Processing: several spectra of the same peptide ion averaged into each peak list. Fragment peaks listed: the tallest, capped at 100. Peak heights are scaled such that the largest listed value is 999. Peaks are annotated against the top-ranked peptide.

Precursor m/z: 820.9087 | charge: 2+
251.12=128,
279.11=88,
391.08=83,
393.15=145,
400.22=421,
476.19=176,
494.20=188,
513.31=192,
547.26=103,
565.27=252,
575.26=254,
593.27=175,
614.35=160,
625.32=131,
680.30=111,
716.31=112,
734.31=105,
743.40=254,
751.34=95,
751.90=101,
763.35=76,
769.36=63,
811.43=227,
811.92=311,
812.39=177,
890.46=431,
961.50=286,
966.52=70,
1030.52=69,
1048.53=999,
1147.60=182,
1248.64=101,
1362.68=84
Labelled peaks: y9 at 1048.53, y7 at 890.46, y3 at 400.22, y8 at 961.50, y6 at 743.40, b5-H2O at 575.26, a5 at 565.27, y4 at 513.31, b4 at 494.20, y10 at 1147.60, precursor-NH3^2+ at 812.39, b4-H2O at 476.19, b5 at 593.27, y5 at 614.35, b3 at 393.15, a2 at 251.12, b6 at 680.30, b7-NH3 at 734.31, y11 at 1248.64, b7 at 751.34, b2 at 279.11, y12 at 1362.68, y9-H2O at 1030.52
Shortlist: {"FMNTVSAFETLPQR": "confident, 99%"}
PTMs: none
Elemental formula: C73H113N19O22S
Share of listed intensity explained: 80%
Bond coverage: 10 of 13
Residues whose order the peaks leave open: F1-M2, P12-R14

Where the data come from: Sample origin: Zea mays. Acquired with CID fragmentation.